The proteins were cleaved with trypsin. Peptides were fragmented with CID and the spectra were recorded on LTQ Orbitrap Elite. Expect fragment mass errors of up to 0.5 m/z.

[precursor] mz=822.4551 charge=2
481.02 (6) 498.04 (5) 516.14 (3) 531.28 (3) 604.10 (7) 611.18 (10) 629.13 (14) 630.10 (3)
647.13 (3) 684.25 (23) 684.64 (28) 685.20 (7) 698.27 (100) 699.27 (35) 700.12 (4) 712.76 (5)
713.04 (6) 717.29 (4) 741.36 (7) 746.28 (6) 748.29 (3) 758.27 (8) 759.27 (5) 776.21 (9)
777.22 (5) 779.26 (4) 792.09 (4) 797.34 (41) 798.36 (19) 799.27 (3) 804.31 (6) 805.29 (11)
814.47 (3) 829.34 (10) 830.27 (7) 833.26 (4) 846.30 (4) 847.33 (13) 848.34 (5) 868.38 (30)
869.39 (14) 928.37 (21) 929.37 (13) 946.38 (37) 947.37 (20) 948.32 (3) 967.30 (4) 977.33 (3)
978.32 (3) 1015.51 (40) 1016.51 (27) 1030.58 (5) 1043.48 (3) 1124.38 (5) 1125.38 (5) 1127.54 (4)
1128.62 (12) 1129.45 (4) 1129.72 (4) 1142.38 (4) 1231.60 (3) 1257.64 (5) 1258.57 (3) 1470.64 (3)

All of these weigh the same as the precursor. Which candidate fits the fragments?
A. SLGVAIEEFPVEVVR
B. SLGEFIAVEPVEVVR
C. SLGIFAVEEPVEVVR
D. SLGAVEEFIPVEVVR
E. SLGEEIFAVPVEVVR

E fits best. Matched b and y ions by option: 6 for A, 8 for B, 5 for C, 6 for D and 14 for E.

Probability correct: 0.99
Ion assignments: 698.27: y6+ | 797.34: y7+ +V | 868.38: y8+ +A | 1015.51: y9+ +F | 1128.62: y10+ +I | 1257.64: y11+ +E | 516.14: b5+ | 629.13: b6+ +I | 776.21: b7+ +F | 847.33: b8+ +A | 946.38: b9+ +V | 1043.48: b10+ +P | 1142.38: b11+ +V | 498.04: b5-H2O+ | 611.18: b6-H2O+ | 758.27: b7-H2O+ | 829.34: b8-H2O+ | 928.37: b9-H2O+ | 1124.38: b11-H2O+ | 748.29: a7+ | 630.10: b6+ M+1 | 699.27: y6+ M+1 | 759.27: b7-H2O+ M+1 | 777.22: b7+ M+1 | 798.36: y7+ M+1 | 848.34: b8+ M+1 | 869.39: y8+ M+1 | 929.37: b9-H2O+ M+1 | 947.37: b9+ M+1 | 1016.51: y9+ M+1 | 1129.45: y10+ M+1 | 1258.57: y11+ M+1